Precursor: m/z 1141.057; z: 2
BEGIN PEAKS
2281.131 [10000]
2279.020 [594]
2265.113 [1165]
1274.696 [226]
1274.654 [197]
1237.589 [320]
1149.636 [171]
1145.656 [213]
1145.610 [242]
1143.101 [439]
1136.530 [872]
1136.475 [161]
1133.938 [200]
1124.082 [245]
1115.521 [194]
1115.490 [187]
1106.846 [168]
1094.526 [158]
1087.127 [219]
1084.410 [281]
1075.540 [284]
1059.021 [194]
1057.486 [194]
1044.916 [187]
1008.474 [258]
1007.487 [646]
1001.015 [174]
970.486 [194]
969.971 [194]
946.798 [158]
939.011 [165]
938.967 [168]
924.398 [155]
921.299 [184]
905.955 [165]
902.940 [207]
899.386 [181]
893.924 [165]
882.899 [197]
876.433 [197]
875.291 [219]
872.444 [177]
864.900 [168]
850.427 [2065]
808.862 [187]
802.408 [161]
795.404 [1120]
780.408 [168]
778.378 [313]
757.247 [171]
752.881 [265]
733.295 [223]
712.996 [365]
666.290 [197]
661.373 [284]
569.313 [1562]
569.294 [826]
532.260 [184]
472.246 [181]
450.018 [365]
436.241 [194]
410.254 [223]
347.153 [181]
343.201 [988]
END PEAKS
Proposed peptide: YKVDC[Carbamidomethyl]IAPVVEPDPEPEPLN
ID confidence: very likely, 90%
Other contenders: none
Elemental formula: C102H157N23O34S | Backbone bonds with an ion: 8 of 19 | Observed mass: 2280.099 Da
Interpreted peaks: {"y3": 343.201, "y4": 472.246, "y5": 569.294, "y7": 795.404, "y9": 1007.487, "y10": 1136.530, "b5": 666.290, "b7": 850.427, "b10": 1145.610, "b11": 1274.654, "b17 2+": 969.971, "y7-NH3": 778.378, "precursor": 2281.131}

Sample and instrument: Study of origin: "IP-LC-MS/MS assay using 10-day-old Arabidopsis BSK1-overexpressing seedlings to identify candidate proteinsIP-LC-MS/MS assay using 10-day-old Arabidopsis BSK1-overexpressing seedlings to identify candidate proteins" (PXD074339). Organism: Arabidopsis thaliana. Conditions of this sample: material: seedlings; time: 10 days; extract: anti-GFP immunoprecipitation. Digestion of the proteins employed trypsin. The instrument was timsTOF Pro, and the fragmentation method was CID.